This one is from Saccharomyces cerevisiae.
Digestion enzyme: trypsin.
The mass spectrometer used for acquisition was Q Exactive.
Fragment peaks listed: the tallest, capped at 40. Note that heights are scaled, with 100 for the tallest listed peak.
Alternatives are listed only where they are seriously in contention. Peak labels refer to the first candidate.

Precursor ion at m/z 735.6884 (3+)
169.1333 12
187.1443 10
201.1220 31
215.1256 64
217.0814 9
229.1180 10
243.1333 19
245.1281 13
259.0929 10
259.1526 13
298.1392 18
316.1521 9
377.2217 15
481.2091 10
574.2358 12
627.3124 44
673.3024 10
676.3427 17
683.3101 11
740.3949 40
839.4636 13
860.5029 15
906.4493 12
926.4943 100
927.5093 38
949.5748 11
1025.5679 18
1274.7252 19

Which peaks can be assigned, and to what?
201.1220 -> internal SL, 217.0814 -> internal SE, 229.1180 -> internal EV, 243.1333 -> internal LE, 259.0929 -> internal EE, 298.1392 -> b3-H2O, 316.1521 -> b3, 377.2217 -> y3, 481.2091 -> internal SYMV, 574.2358 -> b5, 627.3124 -> y5, 673.3024 -> b6, 740.3949 -> y6, 839.4636 -> y7, 926.4943 -> y8, 1025.5679 -> y9

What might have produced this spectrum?
- DSLEEVQSEYVSVLSYMVK	fairly high, 90%

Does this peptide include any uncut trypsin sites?
No.

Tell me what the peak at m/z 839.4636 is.
The signal at m/z 839.4636 is annotated y7: the last 7 residues (VLSYMVK), charge 1+.

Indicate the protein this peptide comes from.
U3 small nucleolar RNA-associated protein 20 (UTP20, P35194), residues 1408 to 1426.

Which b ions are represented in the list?
b3, b5 and b6.